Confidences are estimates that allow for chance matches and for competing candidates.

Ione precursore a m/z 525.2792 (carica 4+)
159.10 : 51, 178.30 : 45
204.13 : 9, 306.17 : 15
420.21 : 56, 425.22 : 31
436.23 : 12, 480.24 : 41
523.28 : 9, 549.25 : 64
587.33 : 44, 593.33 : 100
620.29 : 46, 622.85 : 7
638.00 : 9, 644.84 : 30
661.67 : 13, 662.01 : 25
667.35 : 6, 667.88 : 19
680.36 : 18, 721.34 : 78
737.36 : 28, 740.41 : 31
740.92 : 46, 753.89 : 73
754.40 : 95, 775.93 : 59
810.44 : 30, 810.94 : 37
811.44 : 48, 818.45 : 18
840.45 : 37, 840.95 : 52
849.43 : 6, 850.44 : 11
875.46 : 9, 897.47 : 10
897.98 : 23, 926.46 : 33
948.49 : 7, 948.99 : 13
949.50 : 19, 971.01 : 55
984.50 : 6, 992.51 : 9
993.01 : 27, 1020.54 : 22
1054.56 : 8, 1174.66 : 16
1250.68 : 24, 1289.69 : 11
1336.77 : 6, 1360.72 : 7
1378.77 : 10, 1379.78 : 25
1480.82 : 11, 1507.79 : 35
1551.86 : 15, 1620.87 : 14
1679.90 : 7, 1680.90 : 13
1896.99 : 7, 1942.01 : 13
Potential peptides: {"VSFELFADKVPKTAENFR": "99%"}
Calculated monoisotopic mass: 2097.0895 Da
Precursor mass error: -0.9 ppm
Explained intensity: 80%
Cleavages seen: 15 of 17
From protein: Peptidyl-prolyl cis-trans isomerase A (PPIA, P62937)
Protein's organism: Homo sapiens
Measured neutral mass: 2097.088 Da
Order not shown by the fragments: F3-E4, V10-P11
Assigned peaks: z1 at 159.10 | c2 at 204.13 | z2 at 306.17 | z3 at 420.21 | z7^2+ at 425.22 | y3 at 436.23 | c4 at 480.24 | z9^2+ at 523.28 | z4 at 549.25 | z10^2+ at 587.33 | c5 at 593.33 | z5 at 620.29 | z11^2+ at 644.84 | z17^3+ at 661.67 | z17^3+ isotope at 662.01 | z12^2+ at 680.36 | z6 at 721.34 | y6 at 737.36 | z13^2+ at 753.89 | z13^2+ isotope at 754.40 | c14^2+ at 775.93 | z14^2+ at 810.44 | z14^2+ isotope at 810.94 | c7 at 811.44 | c15^2+ at 840.45 | c15^2+ isotope at 840.95 | z7 at 849.43 | z7+H at 850.44 | c16^2+ at 897.47 | c8 at 926.46 | z16^2+ at 948.49 | z16^2+ isotope at 948.99 | z16^2+ 2nd isotope at 949.50 | c17^2+ at 971.01 | c9 at 1054.56 | z10+H at 1174.66 | c11 at 1250.68 | z11+H at 1289.69 | z12+H at 1360.72 | c12 at 1378.77 | z13+H at 1507.79 | z14+H at 1620.87 | c15 at 1679.90 | c15 isotope at 1680.90 | z16+H at 1896.99

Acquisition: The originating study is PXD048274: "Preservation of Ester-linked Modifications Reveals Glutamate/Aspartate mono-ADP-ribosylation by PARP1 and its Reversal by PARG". The sample was taken from Homo sapiens. The study develops sample preparation that preserves labile ester-linked modifications to detect aspartate/glutamate mono-ADP-ribosylation by PARP1 and its removal by PARG. These runs are mono-ADP-ribose peptide enrichments (AbD43647 antibody) from H2O2-treated HPF1 knockout U2OS cells, prepared as whole cell lysate or nuclear soluble fraction and acquired with HCD- or ETD-based methods. Experimental condition: strain: U2OS; material: cells; genotype: HPF1 knockout; treatment: hydrogen peroxide; dose: 2 mM; time: 10 min; extract: whole cell lysate, mono-ADP-ribose peptide enrichment. Protein cleavage by trypsin. Fragmentation by ETD; spectra measured on Orbitrap Fusion Lumos.